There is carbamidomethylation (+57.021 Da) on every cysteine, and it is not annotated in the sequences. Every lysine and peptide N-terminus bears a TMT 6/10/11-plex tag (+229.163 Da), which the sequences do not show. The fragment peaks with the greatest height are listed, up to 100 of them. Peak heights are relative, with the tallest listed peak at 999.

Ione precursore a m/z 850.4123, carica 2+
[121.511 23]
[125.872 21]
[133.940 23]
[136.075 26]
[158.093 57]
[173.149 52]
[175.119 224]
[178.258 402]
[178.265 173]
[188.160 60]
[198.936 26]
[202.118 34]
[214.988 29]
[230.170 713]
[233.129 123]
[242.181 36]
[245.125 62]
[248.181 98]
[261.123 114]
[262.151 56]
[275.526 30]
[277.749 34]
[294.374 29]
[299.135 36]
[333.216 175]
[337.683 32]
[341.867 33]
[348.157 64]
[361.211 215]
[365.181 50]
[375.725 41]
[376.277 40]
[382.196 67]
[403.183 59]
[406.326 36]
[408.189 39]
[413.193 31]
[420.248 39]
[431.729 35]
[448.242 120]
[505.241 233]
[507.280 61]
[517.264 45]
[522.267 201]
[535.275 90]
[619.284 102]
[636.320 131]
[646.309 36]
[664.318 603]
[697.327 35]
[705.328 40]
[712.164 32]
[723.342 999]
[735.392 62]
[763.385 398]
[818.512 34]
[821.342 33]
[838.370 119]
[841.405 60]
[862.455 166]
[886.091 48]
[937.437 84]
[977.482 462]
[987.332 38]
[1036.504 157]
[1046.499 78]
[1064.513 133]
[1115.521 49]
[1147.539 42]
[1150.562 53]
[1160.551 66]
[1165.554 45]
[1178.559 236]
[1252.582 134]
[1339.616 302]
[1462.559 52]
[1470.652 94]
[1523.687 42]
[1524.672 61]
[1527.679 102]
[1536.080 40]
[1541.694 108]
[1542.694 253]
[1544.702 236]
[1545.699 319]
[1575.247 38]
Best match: MSSEVVDSNPYSR, probability 0.99
Calculated monoisotopic mass: 1698.8086 Da | Error: +0.9 ppm | Matched intensity: 71% | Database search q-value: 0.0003 | Taxon: Cricetulus griseus | Observed mass: 1698.810 Da | Residues the ladder does not order: P10-Y11
Ion assignments:
ion	m/z
Imm-Y	136.075
y1-NH3	158.093
y1	175.119
tag ion	230.170
PY-CO internal	233.129
y2-NH3	245.125
PY internal	261.123
y2	262.151
SNP internal	299.135
a1	333.216
PYS internal	348.157
b1	361.211
SSEV internal	403.183
y3-NH3	408.189
a2	420.248
b2	448.242
y4-NH3	505.241
a3	507.280
b3-H2O	517.264
y4	522.267
b3	535.275
y5-NH3	619.284
a4	636.320
b4-H2O	646.309
b4	664.318
y6-H2O	705.328
y6	723.342
a5	735.392
b5	763.385
y7-NH3	821.342
y7	838.370
parent-H2O++	841.405
b6	862.455
y8	937.437
b7	977.482
y9	1036.504
b8-H2O	1046.499
b8	1064.513
y10-H2O	1147.539
a9	1150.562
b9-H2O	1160.551
y10	1165.554
b9	1178.559
y11	1252.582
y12	1339.616

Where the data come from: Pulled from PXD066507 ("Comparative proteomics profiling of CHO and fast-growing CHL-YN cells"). Source species: Cricetulus griseus. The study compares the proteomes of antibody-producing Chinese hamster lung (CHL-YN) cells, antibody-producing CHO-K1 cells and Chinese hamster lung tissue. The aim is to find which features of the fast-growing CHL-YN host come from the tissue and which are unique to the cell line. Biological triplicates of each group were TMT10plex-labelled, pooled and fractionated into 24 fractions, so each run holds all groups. Sample conditions: tmt channels: CHO-K1-IgG cells, CHL-YN-IgG cells, lung tissue (triplicates); fraction: 23. Digestion: trypsin. Fragmentation was carried out by HCD, with Orbitrap Fusion Lumos as the instrument.